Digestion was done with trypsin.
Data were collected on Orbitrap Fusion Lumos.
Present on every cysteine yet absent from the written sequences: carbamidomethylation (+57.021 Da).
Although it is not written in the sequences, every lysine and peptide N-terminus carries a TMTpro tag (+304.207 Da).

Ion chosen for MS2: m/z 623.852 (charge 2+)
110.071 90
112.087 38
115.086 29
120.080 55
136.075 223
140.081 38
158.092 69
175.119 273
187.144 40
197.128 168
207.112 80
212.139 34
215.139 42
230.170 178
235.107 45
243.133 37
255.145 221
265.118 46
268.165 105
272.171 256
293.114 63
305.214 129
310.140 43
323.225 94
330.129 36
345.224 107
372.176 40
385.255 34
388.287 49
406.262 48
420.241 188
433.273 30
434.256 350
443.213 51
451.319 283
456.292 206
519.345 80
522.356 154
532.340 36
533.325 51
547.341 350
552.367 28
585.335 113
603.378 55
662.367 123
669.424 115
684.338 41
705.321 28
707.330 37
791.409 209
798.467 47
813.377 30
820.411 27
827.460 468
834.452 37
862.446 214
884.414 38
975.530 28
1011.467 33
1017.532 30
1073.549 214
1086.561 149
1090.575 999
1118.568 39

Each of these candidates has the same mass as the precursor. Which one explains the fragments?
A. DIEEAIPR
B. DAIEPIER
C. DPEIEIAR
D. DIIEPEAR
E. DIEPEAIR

A: DIEEAIPR. Matched b and y ions: 12 for A, 3 for B, 3 for C, 4 for D and 6 for E.

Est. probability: 99%
Explained peaks: R-NH3 immonium (112.087); y1-NH3 (158.092); y1 (175.119); y2-NH3 (255.145); y2 (272.171); intact tag (305.214); int EEA (330.129); int IEE (372.176); y3 (385.255); b1 (420.241); int IEEA (443.213); y4 (456.292); b2 (533.325); y5 (585.335); b3 (662.367); b4 (791.409); y7 (827.460); a5 (834.452); b5 (862.446); b6 (975.530)